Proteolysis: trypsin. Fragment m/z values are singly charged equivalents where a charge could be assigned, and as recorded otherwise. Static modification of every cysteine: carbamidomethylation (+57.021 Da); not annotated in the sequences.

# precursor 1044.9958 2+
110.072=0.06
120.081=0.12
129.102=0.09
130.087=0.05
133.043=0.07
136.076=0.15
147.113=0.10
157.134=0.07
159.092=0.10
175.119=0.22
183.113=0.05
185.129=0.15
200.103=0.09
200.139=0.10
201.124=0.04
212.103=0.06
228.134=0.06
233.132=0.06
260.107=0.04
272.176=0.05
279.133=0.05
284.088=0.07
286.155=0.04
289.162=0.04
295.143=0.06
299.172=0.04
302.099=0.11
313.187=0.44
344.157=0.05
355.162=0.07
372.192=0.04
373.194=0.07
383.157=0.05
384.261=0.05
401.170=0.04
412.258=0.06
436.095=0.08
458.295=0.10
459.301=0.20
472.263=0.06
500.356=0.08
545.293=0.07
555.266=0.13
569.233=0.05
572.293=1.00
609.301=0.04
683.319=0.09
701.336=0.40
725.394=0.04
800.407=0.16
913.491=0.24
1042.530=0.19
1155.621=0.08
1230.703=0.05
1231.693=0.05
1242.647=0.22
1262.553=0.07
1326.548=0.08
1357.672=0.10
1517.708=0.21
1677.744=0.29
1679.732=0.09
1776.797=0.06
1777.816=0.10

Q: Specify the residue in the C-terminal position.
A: R, arginine.

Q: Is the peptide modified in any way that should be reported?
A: No.

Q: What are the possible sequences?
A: LAQVCCDSLELVEPWNR [confident, 99%]

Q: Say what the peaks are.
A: 572.293 is b5 | 313.187 is b3 | 701.336 is y5 | 1677.744 is y13 | 913.491 is y7 | 175.119 is y1 | 1242.647 is y10 | 1517.708 is b13 | 1042.530 is y8 | 800.407 is y6 | 185.129 is b2 | 555.266 is b5-17 | 1777.816 is y14 isotope | 1357.672 is y11 | 200.139 is internal QV-28 | 159.092 is imm W | 683.319 is y5-18 | 200.103 is internal AQ | 436.095 is internal CCD | 1155.621 is y9 | 157.134 is a2 | 133.043 is imm C(cam) | 412.258 is b4 | 1776.797 is y14 | 228.134 is internal QV | 183.113 is internal SL-18 | 384.261 is a4 | 299.172 is internal AQV | 201.124 is internal SL | 289.162 is y2 | 260.107 is internal VC

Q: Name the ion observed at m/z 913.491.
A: You are looking at y7 at m/z 913.491, which corresponds to the last 7 residues (LVEPWNR), charge 1+.

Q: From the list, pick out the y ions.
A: y1, y2, y5, y6, y7, y8, y9, y10, y11, y13 and y14.